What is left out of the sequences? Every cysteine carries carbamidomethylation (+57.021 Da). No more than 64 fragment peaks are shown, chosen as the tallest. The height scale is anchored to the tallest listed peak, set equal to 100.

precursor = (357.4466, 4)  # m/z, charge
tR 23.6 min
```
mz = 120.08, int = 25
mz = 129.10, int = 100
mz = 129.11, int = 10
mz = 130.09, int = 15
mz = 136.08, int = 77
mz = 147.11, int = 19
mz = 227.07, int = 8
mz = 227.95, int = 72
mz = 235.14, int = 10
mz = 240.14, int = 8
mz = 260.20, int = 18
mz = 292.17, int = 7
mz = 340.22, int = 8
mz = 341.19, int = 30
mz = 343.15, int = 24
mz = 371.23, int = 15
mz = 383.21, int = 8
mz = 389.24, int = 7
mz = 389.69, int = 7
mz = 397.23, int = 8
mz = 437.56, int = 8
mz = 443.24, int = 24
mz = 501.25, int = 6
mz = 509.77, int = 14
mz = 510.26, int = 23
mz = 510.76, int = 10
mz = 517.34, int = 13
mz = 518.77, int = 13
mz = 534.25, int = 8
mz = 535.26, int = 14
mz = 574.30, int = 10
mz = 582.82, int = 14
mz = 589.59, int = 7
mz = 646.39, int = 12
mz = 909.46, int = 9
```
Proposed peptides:
#1 VYKQDFEKEIK | 0.99
Calculated monoisotopic mass: 1425.7504 Da; Mass error: +4.8 ppm; Explained intensity: 69%; Cleavages seen: 9 of 10; Precursor neutral mass: 1425.757 Da; Stretches of unproven order: Q4-D5
Fragment assignments: y1-H2O = 129.10, Y immonium = 136.08, F immonium = 120.08, y10+++ = 443.24, y8-NH3++ = 510.26, y1 = 147.11, y2 = 260.20, y1-NH3 = 130.09, y3-H2O = 371.23, y9++ = 582.82, y8-H2O++ = 509.77, internal-YKQD = 535.26, y8++ = 518.77, y4 = 517.34, y5 = 646.39, a2 = 235.14, y9-NH3++ = 574.30, b8-H2O++ = 510.76, internal-FEKE = 534.25, y6++ = 397.23, y3 = 389.24, internal-YK = 292.17

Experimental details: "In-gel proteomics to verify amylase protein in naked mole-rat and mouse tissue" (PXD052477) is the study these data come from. The study's record names Mus musculus and Heterocephalus glaber. Sample details: extract: in-gel tryptic digest. The digest was prepared with trypsin. Spectra were recorded on Orbitrap Exploris 480 using HCD fragmentation.